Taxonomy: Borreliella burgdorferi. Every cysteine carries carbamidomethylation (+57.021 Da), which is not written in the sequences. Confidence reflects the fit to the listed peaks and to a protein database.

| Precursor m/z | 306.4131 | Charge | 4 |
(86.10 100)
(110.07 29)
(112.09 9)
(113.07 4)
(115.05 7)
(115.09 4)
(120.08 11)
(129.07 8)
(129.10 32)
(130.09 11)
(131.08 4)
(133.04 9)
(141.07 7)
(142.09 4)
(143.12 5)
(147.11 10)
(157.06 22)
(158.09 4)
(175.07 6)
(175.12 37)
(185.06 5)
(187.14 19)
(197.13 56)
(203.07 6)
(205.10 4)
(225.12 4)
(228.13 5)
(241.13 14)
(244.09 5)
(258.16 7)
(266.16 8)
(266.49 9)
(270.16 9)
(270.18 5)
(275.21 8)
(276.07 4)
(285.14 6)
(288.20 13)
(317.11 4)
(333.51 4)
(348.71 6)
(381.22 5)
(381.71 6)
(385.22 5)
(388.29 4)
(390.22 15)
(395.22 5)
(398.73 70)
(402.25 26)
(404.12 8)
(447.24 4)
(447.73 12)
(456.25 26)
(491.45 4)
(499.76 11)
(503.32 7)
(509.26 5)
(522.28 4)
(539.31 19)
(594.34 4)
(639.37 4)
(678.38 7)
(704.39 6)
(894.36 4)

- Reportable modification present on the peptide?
  Yes. Modification entry: cyclisation to pyroglutamate on the N-terminus.

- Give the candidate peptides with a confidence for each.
  (-18.01)-ELSDTRHNLR
Est. probability: 0.99

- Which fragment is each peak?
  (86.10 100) immonium L/I
(110.07 29) immonium H
(112.09 9) immonium R-NH3
(113.07 4) ?
(115.05 7) ?
(115.09 4) ?
(120.08 11) ?
(129.07 8) ?
(129.10 32) ?
(130.09 11) ?
(131.08 4) ?
(133.04 9) ?
(141.07 7) ?
(142.09 4) ?
(143.12 5) ?
(147.11 10) ?
(157.06 22) ?
(158.09 4) y_1-NH3+
(175.07 6) SD-CO internal
(175.12 37) y_1+
(185.06 5) SD-H2O internal
(187.14 19) ?
(197.13 56) a_2+
(203.07 6) SD internal
(205.10 4) ?
(225.12 4) b_2+
(228.13 5) NL internal
(241.13 14) ?
(244.09 5) ?
(258.16 7) TR internal
(266.16 8) y_6+++
(266.49 9) ?
(270.16 9) y_4++
(270.18 5) ?
(275.21 8) ?
(276.07 4) ?
(285.14 6) ?
(288.20 13) y_2+
(317.11 4) ?
(333.51 4) y_8+++
(348.71 6) ?
(381.22 5) ?
(381.71 6) ?
(385.22 5) y_3-NH3+
(388.29 4) ?
(390.22 15) y_6-NH3++
(395.22 5) TRH internal
(398.73 70) y_6++
(402.25 26) y_3+
(404.12 8) ?
(447.24 4) y_7-H2O++
(447.73 12) y_7-NH3++
(456.25 26) y_7++
(491.45 4) ?
(499.76 11) y_8++
(503.32 7) ?
(509.26 5) TRHN internal
(522.28 4) y_4-NH3+
(539.31 19) y_4+
(594.34 4) ?
(639.37 4) ?
(678.38 7) y_5-NH3+
(704.39 6) ?
(894.36 4) ?

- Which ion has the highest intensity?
  At m/z 86.10: immonium L/I, corresponding to the immonium ion of leucine or isoleucine.

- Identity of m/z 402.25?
  That peak, m/z 402.25, is y_3+: the last 3 residues (NLR), charge 1+.

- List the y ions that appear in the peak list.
  y1, y2, y3, y4, y6, y7 and y8.

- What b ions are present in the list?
  b2.